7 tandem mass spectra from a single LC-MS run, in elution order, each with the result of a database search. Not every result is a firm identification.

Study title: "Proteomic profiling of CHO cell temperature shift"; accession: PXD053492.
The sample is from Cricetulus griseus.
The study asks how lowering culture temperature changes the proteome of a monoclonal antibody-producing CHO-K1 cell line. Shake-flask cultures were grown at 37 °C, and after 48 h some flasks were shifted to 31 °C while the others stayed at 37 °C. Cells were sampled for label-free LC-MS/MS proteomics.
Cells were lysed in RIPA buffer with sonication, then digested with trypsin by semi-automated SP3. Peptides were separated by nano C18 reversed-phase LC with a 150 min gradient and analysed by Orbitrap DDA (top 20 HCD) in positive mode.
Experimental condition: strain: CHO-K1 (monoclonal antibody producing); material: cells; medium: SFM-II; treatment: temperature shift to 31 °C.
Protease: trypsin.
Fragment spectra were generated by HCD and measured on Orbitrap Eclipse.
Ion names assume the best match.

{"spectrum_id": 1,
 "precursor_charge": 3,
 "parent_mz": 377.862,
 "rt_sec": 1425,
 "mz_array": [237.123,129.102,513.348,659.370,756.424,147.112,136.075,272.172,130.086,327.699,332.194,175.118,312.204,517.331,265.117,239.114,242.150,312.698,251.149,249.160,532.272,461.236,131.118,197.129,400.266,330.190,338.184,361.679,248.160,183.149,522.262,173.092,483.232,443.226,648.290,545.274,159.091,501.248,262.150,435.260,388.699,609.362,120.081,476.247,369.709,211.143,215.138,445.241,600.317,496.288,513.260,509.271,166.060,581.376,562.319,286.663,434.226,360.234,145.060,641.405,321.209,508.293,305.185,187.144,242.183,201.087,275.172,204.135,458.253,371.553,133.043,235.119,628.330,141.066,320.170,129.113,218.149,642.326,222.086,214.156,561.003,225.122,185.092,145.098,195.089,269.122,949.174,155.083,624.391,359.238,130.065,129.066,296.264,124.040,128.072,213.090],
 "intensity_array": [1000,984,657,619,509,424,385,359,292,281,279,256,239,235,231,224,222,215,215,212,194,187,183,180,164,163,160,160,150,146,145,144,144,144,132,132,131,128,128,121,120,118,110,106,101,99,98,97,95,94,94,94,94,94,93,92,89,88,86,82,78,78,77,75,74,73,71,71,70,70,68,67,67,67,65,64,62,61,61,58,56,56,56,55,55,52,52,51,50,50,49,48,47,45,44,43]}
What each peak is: 147.11: y1 +K | 218.15: y2 +A | 275.17: y3 +G | 332.19: y4 +G | 461.24: y5 +E | 532.27: y6 +A | 251.15: b2 +LH | 338.18: b3 +S | 501.25: b4 +Y | 600.32: b5 +V | 129.10: y1-18 | 130.09: y1-17 | 443.23: y5-18 | 388.70: y8-18^2 | 320.17: b3-18 | 483.23: b4-18 | 136.08: imm(Y)
Candidate: LHSYVAEGGAK
Estimated confidence: high, 99%
Lower-ranked matches: n/a
Mods: none; Observed mass: 1130.564 Da
Likely interfering peptide: TYIPPKGETK (3+), giving 248.16: y2 | 265.12: b2 | 434.23: y4 | 562.32: y5 | 659.37: y6 | 756.42: y7

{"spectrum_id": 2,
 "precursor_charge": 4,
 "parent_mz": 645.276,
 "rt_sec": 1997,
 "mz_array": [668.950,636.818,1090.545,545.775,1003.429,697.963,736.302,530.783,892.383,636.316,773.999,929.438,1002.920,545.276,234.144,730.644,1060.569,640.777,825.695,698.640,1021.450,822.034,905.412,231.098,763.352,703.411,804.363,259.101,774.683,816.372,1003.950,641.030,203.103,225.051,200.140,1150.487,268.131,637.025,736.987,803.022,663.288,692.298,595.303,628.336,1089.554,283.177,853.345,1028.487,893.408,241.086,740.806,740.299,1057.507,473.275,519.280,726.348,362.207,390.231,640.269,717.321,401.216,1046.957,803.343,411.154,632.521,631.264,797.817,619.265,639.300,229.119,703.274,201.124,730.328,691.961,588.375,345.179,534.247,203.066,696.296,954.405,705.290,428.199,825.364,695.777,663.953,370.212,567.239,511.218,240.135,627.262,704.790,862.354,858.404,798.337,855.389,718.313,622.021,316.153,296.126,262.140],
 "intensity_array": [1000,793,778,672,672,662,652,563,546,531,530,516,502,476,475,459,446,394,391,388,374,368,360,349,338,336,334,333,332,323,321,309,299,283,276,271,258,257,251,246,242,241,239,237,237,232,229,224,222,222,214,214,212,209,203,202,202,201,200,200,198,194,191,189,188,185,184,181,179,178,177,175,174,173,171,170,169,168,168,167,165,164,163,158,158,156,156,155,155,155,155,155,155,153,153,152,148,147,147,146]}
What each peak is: 262.14: y2 +DK | 390.23: y3 +K | 519.28: y4 +E | 763.35: y6 +ED | 892.38: y7 +E | 1021.45: y8 +E | 511.22: y8^2 | 1150.49: y9 +E | 640.27: y10^2 +E | 704.79: y11^2 +E | 740.30: y12^2 +A | 797.82: y13^2 +D | 954.41: y16^2 +GKQ | 1002.92: y17^2 +P | 668.95: y17^3 | 697.96: y18^3 +S | 736.30: y19^3 +D | 774.00: y20^3 +L | 803.02: y21^3 +S | 822.03: y22^3 +G | 259.10: b3 +NGS | 1003.43: y8-18 | 631.26: y10-18^2 | 695.78: y11-18^2 | 853.35: y14-17^2 | 640.78: precursor-18^4 | 641.03: precursor-17^4 | 283.18: int(PGK) | 316.15: int(SLD) | 705.29: y11^2 iso1 | 740.81: y12^2 iso1
Candidate: NGSLDSPGKQDAEEEEEEDEKDK
Estimated confidence: high, 99%
Lower-ranked matches: n/a
Mods: none; Observed mass: 2577.075 Da

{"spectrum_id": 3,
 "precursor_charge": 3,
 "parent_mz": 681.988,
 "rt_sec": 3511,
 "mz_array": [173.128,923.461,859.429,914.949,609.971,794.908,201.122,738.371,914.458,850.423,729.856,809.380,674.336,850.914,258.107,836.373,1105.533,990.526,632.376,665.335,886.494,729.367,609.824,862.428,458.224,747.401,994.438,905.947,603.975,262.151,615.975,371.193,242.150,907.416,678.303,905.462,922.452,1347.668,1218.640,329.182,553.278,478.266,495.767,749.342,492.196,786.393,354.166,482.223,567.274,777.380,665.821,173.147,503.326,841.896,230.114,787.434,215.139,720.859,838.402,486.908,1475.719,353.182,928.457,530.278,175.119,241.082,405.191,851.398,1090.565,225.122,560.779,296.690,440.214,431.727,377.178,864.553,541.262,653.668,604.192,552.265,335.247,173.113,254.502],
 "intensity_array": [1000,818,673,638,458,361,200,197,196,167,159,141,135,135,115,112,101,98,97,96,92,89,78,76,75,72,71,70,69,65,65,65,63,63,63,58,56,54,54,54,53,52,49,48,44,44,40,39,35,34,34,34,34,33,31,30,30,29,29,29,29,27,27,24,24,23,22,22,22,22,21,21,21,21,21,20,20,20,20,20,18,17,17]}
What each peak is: 175.12: y1 +R | 262.15: y2 +S | 377.18: y3 +D | 492.20: y4 +D | 678.30: y6 +SV | 749.34: y7 +A | 836.37: y8 +S | 907.42: y9 +A | 994.44: y10 +S | 809.38: b7 | 405.19: b7^2 | 922.45: b8 +L
Candidate: IHVSDQELQSASASVDDSR
Estimated confidence: fairly high, 90%
Lower-ranked matches: n/a
Mods: none; Observed mass: 2042.942 Da

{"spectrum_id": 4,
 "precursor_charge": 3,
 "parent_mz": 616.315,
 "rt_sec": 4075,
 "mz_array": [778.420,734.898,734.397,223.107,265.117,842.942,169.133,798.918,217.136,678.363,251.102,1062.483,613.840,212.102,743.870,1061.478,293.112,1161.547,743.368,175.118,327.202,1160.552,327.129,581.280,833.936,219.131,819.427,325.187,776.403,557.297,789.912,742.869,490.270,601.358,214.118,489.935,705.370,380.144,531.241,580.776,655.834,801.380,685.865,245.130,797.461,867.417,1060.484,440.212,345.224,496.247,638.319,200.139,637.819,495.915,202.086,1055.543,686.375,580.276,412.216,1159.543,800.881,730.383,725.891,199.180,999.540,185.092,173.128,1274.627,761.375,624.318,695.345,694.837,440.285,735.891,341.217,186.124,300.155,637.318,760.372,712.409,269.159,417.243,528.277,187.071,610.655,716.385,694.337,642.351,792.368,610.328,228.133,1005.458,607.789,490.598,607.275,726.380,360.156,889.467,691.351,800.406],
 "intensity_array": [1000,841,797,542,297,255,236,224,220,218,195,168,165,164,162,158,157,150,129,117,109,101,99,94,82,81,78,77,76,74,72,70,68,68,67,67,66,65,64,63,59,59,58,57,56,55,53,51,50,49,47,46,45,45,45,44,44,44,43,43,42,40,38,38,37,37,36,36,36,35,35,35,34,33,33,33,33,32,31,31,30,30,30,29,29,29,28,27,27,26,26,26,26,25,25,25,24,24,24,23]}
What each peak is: 175.12: y1 +R | 417.24: y3 +LE | 601.36: y5 +AI | 716.39: y6 +D | 999.54: y9 +PSV | 642.35: y11^2 +QR | 685.87: y12^2 +S | 734.40: y13^2 +P | 489.94: y13^3 | 798.92: y14^2 +E | 251.10: b2 +SY | 380.14: b3 +E | 797.46: y7-18 | 725.89: y13-17^2 | 789.91: y14-18^2 | 223.11: a2 | 300.16: int(DAI) | 490.27: y13^3 iso1 | 734.90: y13^2 iso1
Candidate: SYEPSQRPSVDAILER
Estimated confidence: high, 99%
Lower-ranked matches: n/a
Mods: none; Observed mass: 1845.923 Da
Likely interfering peptide: IMDPNIVGNEHYDVAR (3+), giving 245.13: b2 | 345.22: y3 | 360.16: b3 | 760.37: y6 | 1159.54: y10

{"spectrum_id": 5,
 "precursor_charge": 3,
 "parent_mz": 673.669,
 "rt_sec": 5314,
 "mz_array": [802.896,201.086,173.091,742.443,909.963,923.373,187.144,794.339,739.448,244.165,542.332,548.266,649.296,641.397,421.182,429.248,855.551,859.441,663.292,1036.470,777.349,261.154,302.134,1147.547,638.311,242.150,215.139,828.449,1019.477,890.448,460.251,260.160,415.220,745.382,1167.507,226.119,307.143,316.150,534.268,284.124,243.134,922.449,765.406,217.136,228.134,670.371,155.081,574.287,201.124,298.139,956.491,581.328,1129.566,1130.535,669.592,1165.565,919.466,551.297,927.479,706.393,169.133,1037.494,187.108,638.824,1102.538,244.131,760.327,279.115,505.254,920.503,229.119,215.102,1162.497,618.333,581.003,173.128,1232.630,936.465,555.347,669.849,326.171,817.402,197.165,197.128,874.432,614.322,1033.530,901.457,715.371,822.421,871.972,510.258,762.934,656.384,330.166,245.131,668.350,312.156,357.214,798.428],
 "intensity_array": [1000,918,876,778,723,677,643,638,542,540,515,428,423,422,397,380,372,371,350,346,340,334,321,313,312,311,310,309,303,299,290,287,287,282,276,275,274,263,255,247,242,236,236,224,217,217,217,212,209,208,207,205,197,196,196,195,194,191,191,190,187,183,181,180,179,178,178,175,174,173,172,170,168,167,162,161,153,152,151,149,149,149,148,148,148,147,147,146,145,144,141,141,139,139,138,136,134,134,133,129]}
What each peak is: 307.14: y2 +C(+57.02)K | 421.18: y3 +N | 534.27: y4 +I | 649.30: y5 +D | 777.35: y6 +Q | 890.45: y7 +L | 1019.48: y8 +E | 1147.55: y9 +Q | 638.31: y10^2 +K | 745.38: y12^2 +TL | 802.90: y13^2 +D | 859.44: y14^2 +I | 909.96: y15^2 +T | 201.09: b2 +AE | 302.13: b3 +T | 415.22: b4 +I | 1129.57: b10 | 316.15: y5-18^2 | 760.33: y6-17 | 901.46: y15-17^2 | 284.12: b3-18 | 173.09: a2 | 312.16: int(TID-18) | 330.17: int(TID)
Candidate: AETIDTLKQELQDINC(+57.02)K
Estimated confidence: high, 99%
Lower-ranked matches: n/a
Mods: carbamidomethylation on C16; Observed mass: 2017.985 Da

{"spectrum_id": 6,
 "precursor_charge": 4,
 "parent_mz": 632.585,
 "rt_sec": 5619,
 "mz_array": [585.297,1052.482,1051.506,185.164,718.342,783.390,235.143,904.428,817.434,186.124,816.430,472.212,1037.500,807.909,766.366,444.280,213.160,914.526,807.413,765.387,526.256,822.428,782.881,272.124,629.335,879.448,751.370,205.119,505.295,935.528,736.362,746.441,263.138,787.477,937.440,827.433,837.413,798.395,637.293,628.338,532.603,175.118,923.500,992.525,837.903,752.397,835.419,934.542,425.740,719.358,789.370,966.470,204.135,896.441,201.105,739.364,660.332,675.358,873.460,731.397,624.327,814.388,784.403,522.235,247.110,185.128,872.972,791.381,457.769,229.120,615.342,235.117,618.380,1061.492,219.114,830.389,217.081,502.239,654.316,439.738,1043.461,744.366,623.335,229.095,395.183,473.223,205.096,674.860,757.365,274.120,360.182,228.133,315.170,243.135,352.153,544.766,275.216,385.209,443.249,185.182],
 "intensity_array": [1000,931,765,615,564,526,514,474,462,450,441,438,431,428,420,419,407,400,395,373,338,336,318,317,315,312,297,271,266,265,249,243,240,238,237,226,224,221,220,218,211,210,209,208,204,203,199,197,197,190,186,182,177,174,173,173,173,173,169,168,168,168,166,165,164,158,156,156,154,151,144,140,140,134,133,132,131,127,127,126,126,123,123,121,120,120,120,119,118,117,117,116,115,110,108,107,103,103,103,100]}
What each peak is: 204.14: y2 +GK | 505.30: y5 +TTV | 618.38: y6 +L | 746.44: y7 +Q | 914.53: y9 +PA | 457.77: y9^2 | 816.43: y15^2 | 872.97: y16^2 +L | 923.50: y17^2 +T | 472.21: b4 | 585.30: b5 +L | 783.39: b7 +PT | 807.41: b14^2 | 186.12: y2-18 | 807.91: y15-17^2 | 765.39: b7-18 | 766.37: b7-17 | 879.45: b8-17 | 439.74: b8-18^2 | 798.40: b14-18^2 | 628.34: precursor-17^4
Candidate: ERADLPTLGFTHFQPAQLTTVGK
Estimated confidence: fairly high, 90%
Lower-ranked matches: n/a
Mods: none; Observed mass: 2526.311 Da

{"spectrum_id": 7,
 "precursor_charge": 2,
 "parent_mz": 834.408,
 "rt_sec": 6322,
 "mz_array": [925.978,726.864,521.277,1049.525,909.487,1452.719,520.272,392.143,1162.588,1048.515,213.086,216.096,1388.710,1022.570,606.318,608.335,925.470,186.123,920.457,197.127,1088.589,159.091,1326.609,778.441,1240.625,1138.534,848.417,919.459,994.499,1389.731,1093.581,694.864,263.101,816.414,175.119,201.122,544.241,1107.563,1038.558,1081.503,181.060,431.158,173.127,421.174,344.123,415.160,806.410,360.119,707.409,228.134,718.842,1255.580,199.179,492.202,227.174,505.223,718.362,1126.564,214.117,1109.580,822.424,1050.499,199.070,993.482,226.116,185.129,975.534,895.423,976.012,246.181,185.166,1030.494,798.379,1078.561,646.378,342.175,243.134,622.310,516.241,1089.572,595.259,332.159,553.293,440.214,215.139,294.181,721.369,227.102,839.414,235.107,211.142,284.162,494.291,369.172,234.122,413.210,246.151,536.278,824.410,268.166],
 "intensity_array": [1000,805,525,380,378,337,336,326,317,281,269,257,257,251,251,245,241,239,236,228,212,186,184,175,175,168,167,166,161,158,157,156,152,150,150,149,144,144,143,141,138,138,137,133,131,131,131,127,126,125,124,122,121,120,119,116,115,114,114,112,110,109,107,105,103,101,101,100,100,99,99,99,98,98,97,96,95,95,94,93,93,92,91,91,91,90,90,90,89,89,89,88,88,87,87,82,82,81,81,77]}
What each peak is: 246.18: y2 +VK | 494.29: y4 +TF | 608.34: y5 +N | 707.41: y6 +V | 778.44: y7 +A | 909.49: y8 +M | 1022.57: y9 +I | 1240.63: y11 +M(+15.99)A | 1452.72: y13 +PD | 726.86: y13^2 | 216.10: b2 +SQ | 694.86: y13-64^2 | 718.36: y13-17^2 | 199.07: b2-17
Candidate: SQPDM(+15.99)AIMAVNTFVK
Estimated confidence: low, 55%
Lower-ranked matches: SQPDMAIM(+15.99)AVNTFVK, low, 45%
Localization is not certain.
Observed mass: 1666.801 Da